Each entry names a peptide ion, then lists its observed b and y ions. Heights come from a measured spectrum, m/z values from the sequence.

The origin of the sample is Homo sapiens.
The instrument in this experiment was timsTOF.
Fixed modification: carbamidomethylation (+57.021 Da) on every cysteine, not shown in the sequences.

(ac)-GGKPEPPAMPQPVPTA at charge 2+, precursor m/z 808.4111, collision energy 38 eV
288.16|1000 [y(3)]
484.28|881 [y(5)]
511.25|358 [b(5)]
608.30|917 [b(6)]
709.39|661 [y(7)]
776.39|312 [b(8)]
840.43|569 [y(8)]
907.43|239 [b(9)]
1004.49|367 [b(10)]
1132.55|633 [b(11)]
1229.60|339 [b(12)]
1328.67|532 [b(13)]
1331.67|495 [y(13)]

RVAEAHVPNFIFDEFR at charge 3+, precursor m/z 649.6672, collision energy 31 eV
332.68|1000 [b(6)++]
430.74|548 [b(8)++]
527.29|494 [b(5)]
561.30|510 [b(10)++]
592.79|776 [y(9)++]
664.35|440 [b(6)]
691.37|249 [b(12)++]
713.33|307 [y(5)]
763.42|361 [b(7)]
813.41|353 [b(14)++]
826.41|208 [y(6)]
1121.59|208 [b(10)]
1184.57|162 [y(9)]

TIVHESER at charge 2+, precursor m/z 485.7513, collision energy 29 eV
215.14|705 [b(2)]
314.21|262 [b(3)]
391.19|584 [y(3)]
520.24|514 [y(4)]
580.31|251 [b(5)]
657.30|1000 [y(5)]
667.34|410 [b(6)]
756.36|481 [y(6)]
796.38|399 [b(7)]
869.45|333 [y(7)]

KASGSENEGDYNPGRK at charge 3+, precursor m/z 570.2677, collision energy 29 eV
344.19|593 [b(4)]
367.70|876 [y(6)++]
457.29|1000 [y(4)]
711.82|734 [y(13)++]
790.85|965 [y(15)++]
906.44|257 [y(8)]
975.40|522 [b(10)]

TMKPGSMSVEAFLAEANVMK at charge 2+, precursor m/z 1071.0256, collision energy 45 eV
361.19|875 [b(3)]
562.30|521 [y(5)]
691.34|646 [y(6)]
762.38|812 [y(7)]
820.37|354 [b(8)]
875.47|406 [y(8)]
919.44|604 [b(9)]
1093.57|1000 [y(10)]
1266.59|458 [b(12)]

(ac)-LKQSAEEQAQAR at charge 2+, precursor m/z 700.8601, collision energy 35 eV
246.16|387 [y(2)]
284.20|473 [b(2)]
412.26|533 [b(3)]
445.25|520 [y(4)]
499.29|807 [b(4)]
570.32|600 [b(5)]
573.31|307 [y(5)]
699.37|586 [b(6)]
702.35|367 [y(6)]
831.40|1000 [y(7)]
902.43|320 [y(8)]
956.47|400 [b(8)]
989.46|320 [y(9)]
1117.52|327 [y(10)]